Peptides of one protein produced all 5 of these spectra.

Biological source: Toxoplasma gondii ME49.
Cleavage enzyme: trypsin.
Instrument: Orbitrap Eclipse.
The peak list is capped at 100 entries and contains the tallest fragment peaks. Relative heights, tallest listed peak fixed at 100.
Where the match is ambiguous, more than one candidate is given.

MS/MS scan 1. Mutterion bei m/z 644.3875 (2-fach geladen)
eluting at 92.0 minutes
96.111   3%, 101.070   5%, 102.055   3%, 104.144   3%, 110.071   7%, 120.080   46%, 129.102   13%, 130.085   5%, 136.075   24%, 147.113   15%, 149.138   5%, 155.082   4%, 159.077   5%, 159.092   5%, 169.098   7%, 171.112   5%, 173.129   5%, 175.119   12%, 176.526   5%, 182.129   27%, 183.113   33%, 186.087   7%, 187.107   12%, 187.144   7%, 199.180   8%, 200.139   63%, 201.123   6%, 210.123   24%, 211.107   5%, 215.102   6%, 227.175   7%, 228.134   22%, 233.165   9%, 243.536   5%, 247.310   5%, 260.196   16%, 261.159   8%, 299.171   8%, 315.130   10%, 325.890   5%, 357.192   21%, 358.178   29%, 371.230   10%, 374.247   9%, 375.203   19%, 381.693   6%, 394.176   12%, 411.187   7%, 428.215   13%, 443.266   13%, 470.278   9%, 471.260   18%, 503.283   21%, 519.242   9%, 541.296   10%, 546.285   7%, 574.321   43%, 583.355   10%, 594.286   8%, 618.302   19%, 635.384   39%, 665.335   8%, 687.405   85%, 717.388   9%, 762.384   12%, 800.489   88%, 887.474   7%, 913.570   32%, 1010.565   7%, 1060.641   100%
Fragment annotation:
| m/z | ion |
|---|---|
| 1060.641 | y(9) |
| 800.489 | y(7) |
| 687.405 | y(6) |
| 200.139 | a(2) |
| 120.080 | immonium F |
| 574.321 | y(5) |
| 635.384 | prec-H2O^2+ |
| 913.570 | y(8) |
| 358.178 | b(3)-NH3 |
| 210.123 | b(2)-H2O |
| 228.134 | b(2) |
| 503.283 | y(4) |
| 357.192 | b(3)-H2O |
| 375.203 | b(3) |
| 471.260 | b(4)-NH3 |
| 260.196 | y(2) |
| 147.113 | y(1) |
| 428.215 | LANE internal |
| 129.102 | y(1)-H2O |
| 315.130 | ANE internal |
| 371.230 | y(3)-H2O |
| 374.247 | FLI internal |
| 470.278 | b(4)-H2O |
| 233.165 | FL-CO internal |
| 199.180 | LI-CO internal |
| 261.159 | FL internal |
| 299.171 | LAN internal |
| 227.175 | LI internal |
| 1010.565 | b(9)-H2O |
| 186.087 | AN internal |
| 130.085 | y(1)-NH3 |
| 211.107 | b(2)-NH3 |
| 101.070 | a(1) |
| 102.055 | immonium E |
Top candidate: QVFLILANELK
Confidence in the match: 99%

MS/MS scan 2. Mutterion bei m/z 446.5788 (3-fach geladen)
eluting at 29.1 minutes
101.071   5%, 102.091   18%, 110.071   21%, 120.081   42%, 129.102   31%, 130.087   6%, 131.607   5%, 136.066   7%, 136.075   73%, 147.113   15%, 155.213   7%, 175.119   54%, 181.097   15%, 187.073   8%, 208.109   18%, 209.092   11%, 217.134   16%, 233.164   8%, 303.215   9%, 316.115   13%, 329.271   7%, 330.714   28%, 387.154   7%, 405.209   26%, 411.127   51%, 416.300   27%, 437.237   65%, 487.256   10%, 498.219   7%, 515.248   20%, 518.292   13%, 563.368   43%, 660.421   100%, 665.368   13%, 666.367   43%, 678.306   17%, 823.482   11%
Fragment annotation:
| m/z | ion |
|---|---|
| 660.421 | y(5) |
| 136.075 | immonium Y |
| 175.119 | y(1) |
| 563.368 | y(4) |
| 120.081 | immonium F |
| 330.714 | y(5)^2+ |
| 416.300 | y(3) |
| 515.248 | b(5) |
| 678.306 | b(6) |
| 316.115 | ADE internal |
| 823.482 | y(6) |
| 487.256 | a(5) |
| 303.215 | y(2) |
| 187.073 | AD internal |
| 387.154 | ADEA internal |
| 498.219 | b(5)-NH3 |
Top candidate: KADEAYPFLKR
Confidence in the match: 99%

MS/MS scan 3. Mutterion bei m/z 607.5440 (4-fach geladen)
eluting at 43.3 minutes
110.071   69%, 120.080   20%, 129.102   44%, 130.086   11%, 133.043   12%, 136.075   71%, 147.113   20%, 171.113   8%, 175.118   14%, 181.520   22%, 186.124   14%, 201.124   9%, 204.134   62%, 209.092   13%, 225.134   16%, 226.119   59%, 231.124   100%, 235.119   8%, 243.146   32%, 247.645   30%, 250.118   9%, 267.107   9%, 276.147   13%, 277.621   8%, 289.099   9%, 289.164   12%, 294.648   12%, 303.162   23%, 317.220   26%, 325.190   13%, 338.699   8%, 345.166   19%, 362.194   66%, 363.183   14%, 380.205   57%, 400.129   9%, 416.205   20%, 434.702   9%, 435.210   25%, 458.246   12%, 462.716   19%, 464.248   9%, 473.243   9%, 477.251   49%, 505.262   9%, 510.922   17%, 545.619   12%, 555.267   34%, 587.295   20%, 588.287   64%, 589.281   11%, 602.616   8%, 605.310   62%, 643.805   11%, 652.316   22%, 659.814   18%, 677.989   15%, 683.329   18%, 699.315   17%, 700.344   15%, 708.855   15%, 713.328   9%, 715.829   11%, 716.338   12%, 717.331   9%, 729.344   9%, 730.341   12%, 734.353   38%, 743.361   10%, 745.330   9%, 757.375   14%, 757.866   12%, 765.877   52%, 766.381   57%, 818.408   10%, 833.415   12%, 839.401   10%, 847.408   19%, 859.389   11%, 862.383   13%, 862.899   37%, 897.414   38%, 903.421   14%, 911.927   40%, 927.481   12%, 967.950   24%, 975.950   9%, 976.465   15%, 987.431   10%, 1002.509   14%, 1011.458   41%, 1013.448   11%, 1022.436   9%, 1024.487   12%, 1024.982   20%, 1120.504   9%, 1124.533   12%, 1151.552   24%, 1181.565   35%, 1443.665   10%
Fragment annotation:
| m/z | ion |
|---|---|
| 136.075 | immonium Y |
| 110.071 | immonium H |
| 362.194 | b(3)-H2O |
| 588.287 | b(5)-NH3 |
| 605.310 | b(5) |
| 204.134 | y(2) |
| 226.119 | b(2)-NH3 |
| 766.381 | b(13)^2+ iso1 |
| 380.205 | b(3) |
| 765.877 | b(13)^2+ |
| 477.251 | b(4) |
| 129.102 | y(1)-H2O |
| 1011.458 | y(8) |
| 911.927 | b(15)^2+ |
| 897.414 | y(7) |
| 734.353 | y(6) |
| 1181.565 | y(10) |
| 555.267 | b(9)^2+ |
| 243.146 | b(2) |
| 317.220 | y(3) |
| 435.210 | b(11)^3+ |
| 303.162 | b(5)^2+ |
| 652.316 | b(11)^2+ |
| 147.113 | y(1) |
| 120.080 | immonium F |
| 1024.982 | y(17)^2+ iso1 |
| 416.205 | b(10)^3+ |
| 847.408 | b(14)^2+ |
| 659.814 | y(11)^2+ |
| 683.329 | y(17)^3+ |
| 510.922 | b(13)^3+ |
| 225.134 | b(2)-H2O |
| 700.344 | b(12)-NH3^2+ |
| 708.855 | b(12)^2+ |
| 363.183 | b(3)-NH3 |
| 186.124 | y(2)-H2O |
| 903.421 | b(15)-NH3^2+ |
| 757.375 | b(13)-NH3^2+ |
| 862.383 | y(14)^2+ |
| 294.648 | b(5)-NH3^2+ |
| 1024.487 | y(17)^2+ |
| 1124.533 | y(9) |
| 133.043 | immonium C(cam) |
| 730.341 | PQVFEE internal |
| 716.338 | y(6)-H2O |
| 643.805 | b(11)-NH3^2+ |
| 130.086 | y(1)-NH3 |
| 715.829 | y(12)-NH3^2+ |
| 717.331 | y(6)-NH3 |
| 289.099 | QC(cam) internal |
| 975.950 | b(16)^2+ |
| 267.107 | EH internal |
| 235.119 | HP internal |
| 171.113 | GL internal |
Top candidate: NKHPQVFEEHGLNYEQC(cam)LGK
Confidence in the match: 99%

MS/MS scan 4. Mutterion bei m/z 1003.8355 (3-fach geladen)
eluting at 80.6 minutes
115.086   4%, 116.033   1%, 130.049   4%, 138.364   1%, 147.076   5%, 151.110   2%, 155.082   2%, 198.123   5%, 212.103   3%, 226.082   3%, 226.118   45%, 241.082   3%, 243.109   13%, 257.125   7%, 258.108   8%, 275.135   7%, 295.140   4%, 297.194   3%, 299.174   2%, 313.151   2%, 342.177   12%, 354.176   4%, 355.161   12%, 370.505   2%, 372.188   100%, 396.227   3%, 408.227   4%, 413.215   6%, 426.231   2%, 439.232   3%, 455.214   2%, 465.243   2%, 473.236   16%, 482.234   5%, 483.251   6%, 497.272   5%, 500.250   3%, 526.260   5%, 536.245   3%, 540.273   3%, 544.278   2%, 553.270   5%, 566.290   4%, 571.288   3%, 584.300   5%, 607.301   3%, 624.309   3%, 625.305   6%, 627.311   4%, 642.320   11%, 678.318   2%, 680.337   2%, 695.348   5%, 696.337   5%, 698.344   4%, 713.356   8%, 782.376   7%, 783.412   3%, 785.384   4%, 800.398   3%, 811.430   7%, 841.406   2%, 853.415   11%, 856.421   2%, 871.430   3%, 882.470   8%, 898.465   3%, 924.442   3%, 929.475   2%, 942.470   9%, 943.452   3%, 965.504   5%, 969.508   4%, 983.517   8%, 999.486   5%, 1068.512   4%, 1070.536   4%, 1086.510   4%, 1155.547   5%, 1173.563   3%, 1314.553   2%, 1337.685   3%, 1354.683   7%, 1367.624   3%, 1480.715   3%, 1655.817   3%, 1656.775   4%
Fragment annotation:
| m/z | ion |
|---|---|
| 372.188 | y(3) |
| 226.118 | PQ internal |
| 473.236 | y(4) |
| 243.109 | b(2) |
| 355.161 | y(3)-NH3 |
| 342.177 | b(3) |
| 642.320 | b(7) |
| 853.415 | b(10)-H2O |
| 942.470 | b(11) |
| 258.108 | y(2)-NH3 |
| 713.356 | b(8) |
| 782.376 | b(9)-H2O |
| 1354.683 | y(15) |
| 257.125 | y(2)-H2O |
| 275.135 | y(2) |
| 413.215 | b(4) |
| 625.305 | b(7)-NH3 |
| 526.260 | y(5)-H2O |
| 482.234 | b(5)-H2O |
| 147.076 | y(1) |
| 696.337 | b(8)-NH3 |
| 999.486 | b(12) |
| 198.123 | PQ-CO internal |
| 695.348 | b(8)-H2O |
| 1155.547 | b(14)-H2O |
| 553.270 | b(6)-H2O |
| 497.272 | PGASLA internal |
| 354.176 | y(3)-H2O |
| 1086.510 | b(13) |
| 1068.512 | b(13)-H2O |
| 130.049 | y(1)-NH3 |
| 500.250 | b(5) |
| 1173.563 | b(14) |
| 1480.715 | b(18)-NH3 |
| 396.227 | PGGLA internal |
| 800.398 | b(9) |
| 624.309 | b(7)-H2O |
| 226.082 | b(2)-NH3 |
| 1655.817 | b(20) |
| 571.288 | b(6) |
| 871.430 | b(10) |
| 212.103 | PGG internal |
| 1337.685 | y(15)-NH3 |
| 1367.624 | b(17)-NH3 |
| 924.442 | b(11)-H2O |
| 841.406 | y(9)-NH3 |
| 929.475 | y(10) |
| 544.278 | y(5) |
| 313.151 | ASPG internal |
| 299.174 | QVA internal |
| 155.082 | PG internal |
Top candidate: NQVASAAASAAGSSPGGLASPGASLASGGIATPQQ
Confidence in the match: 99%

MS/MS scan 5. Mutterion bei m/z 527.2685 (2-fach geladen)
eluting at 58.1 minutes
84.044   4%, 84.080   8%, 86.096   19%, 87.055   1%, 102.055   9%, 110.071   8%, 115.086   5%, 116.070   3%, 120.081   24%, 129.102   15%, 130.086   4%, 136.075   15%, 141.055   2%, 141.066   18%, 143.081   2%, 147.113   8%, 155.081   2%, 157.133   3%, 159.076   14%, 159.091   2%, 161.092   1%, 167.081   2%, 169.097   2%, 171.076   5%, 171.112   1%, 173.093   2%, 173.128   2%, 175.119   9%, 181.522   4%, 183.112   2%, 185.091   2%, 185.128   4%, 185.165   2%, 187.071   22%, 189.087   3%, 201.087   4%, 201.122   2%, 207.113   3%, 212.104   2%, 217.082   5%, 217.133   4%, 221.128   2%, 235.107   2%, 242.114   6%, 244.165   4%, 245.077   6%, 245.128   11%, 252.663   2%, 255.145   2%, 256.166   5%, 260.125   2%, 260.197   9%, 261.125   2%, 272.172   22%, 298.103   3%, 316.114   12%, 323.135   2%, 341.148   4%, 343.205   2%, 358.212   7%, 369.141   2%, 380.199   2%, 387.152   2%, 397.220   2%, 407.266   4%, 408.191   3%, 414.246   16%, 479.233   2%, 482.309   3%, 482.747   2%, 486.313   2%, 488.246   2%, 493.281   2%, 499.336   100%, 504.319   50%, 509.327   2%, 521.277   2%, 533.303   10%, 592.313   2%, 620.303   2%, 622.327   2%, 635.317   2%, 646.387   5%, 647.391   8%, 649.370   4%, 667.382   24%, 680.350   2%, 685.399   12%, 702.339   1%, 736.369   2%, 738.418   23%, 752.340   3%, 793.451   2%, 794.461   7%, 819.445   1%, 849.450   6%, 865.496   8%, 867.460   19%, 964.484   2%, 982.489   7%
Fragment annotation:
| m/z | ion |
|---|---|
| 504.319 | y(4) |
| 120.081 | immonium F |
| 667.382 | y(5) |
| 738.418 | y(6) |
| 187.071 | b(2) |
| 86.096 | immonium L/I |
| 867.460 | y(7) |
| 129.102 | y(1)-H2O |
| 136.075 | immonium Y |
| 159.076 | a(2) |
| 316.114 | b(3) |
| 260.197 | y(2) |
| 102.055 | immonium E |
| 84.080 | immonium K-NH3 |
| 147.113 | y(1) |
| 982.489 | y(8) |
| 358.212 | PFL internal |
| 849.450 | y(7)-H2O |
| 84.044 | immonium E-H2O |
| 407.266 | y(3) |
| 130.086 | y(1)-NH3 |
| 298.103 | b(3)-H2O |
| 408.191 | YPF internal |
| 521.277 | YPFL internal |
| 387.152 | b(4) |
| 252.663 | y(4)^2+ |
| 369.141 | b(4)-H2O |
| 482.747 | y(8)-H2O^2+ |
| 964.484 | y(8)-H2O |
| 479.233 | AYPF internal |
Top candidate: ADEAYPFLK
Confidence in the match: 99%

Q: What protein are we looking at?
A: Eukaryotic translation initiation factor 3 subunit M (TGME49_217820, A0A125YQV0).

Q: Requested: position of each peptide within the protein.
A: QVFLILANELK (210-220), KADEAYPFLKR (224-234), ADEAYPFLK (225-233), NKHPQVFEEHGLNYEQCLGK (312-331), NQVASAAASAAGSSPGGLASPGASLASGGIATPQQ (429-463).

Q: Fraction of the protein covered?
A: Sequence coverage is 17% (77 of 463 residues).